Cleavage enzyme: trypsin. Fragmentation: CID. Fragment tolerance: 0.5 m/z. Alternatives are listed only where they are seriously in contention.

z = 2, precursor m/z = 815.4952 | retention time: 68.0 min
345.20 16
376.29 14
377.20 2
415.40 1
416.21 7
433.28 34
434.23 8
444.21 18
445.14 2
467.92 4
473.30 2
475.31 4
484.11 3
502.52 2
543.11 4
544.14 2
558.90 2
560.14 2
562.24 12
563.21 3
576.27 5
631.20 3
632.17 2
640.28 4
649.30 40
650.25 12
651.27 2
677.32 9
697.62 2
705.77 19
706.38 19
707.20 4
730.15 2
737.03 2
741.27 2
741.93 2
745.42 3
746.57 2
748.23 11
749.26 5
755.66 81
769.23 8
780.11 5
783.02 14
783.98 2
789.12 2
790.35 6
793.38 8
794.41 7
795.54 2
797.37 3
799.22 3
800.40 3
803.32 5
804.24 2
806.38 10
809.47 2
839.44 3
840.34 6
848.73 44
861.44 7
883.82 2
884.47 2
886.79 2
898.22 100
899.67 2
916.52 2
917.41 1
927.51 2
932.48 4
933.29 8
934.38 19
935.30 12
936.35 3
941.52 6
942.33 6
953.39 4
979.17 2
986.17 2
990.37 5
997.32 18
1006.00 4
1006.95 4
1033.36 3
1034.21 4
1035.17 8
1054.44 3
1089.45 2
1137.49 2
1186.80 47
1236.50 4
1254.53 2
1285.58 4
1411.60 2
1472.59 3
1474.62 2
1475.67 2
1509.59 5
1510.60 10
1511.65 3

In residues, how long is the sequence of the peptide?
It has 11 residues.

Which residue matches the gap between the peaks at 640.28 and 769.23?
A residue mass of 129.04, that of glutamate (E), matches the observed gap of 128.95.

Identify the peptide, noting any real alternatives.
(tmt)-DVPVEALTTVK(tmt)
How sure: confident

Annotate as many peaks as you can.
376.29 → y1
475.31 → y2
576.27 → y3
677.32 → y4
861.44 → y6
1186.80 → y9
345.20 → b1
444.21 → b2
640.28 → b4
769.23 → b5
840.34 → b6
953.39 → b7
1054.44 → b8
416.21 → a2
806.38 → prec-H2O++
377.20 → y1 iso1
445.14 → b2 iso1

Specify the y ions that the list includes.
y1, y2, y3, y4, y6 and y9.

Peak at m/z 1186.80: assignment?
m/z 1186.80 = y9; the last 9 residues (PVEALTTVK), charge 1+.

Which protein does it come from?
E3 ubiquitin-protein ligase UBR4 (Ubr4, A2AN08), residues 4033 to 4043.

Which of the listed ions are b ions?
b1, b2, b4, b5, b6, b7 and b8.